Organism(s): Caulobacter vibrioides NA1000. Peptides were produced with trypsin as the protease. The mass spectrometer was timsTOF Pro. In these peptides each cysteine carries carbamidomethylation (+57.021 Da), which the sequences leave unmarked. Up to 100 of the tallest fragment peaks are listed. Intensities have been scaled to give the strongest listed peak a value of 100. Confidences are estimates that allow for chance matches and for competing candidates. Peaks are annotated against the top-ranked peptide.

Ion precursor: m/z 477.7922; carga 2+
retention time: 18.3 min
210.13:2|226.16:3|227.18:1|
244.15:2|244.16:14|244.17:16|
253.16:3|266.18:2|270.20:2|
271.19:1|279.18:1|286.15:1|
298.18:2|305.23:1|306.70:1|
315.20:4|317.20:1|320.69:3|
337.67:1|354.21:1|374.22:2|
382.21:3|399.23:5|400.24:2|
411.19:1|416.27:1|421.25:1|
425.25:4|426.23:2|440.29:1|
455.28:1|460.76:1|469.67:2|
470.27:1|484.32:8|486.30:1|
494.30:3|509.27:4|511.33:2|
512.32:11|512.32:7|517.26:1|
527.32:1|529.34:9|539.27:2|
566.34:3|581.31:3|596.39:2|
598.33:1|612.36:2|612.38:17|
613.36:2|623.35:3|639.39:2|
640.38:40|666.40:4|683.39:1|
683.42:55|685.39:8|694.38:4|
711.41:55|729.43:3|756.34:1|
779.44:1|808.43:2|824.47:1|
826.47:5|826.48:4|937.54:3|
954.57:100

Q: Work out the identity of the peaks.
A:
  244.16 y(2)
  315.20 y(3)
  685.39 y(6)
  421.25 y(7)^2+
  270.20 b(2)
  399.23 b(3)
  512.32 b(4)
  640.38 b(5)
  320.69 b(5)^2+
  711.41 b(6)
  298.18 y(3)-17
  425.25 y(4)-18
  426.23 y(4)-17
  824.47 y(7)-17
  253.16 b(2)-17
  382.21 b(3)-17
  494.30 b(4)-18
  623.35 b(5)-17
  694.38 b(6)-17
  484.32 a(4)
  612.38 a(5)
  683.42 a(6)
  954.57 precursor

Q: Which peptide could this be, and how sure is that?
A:
* LRELQAPK 0.99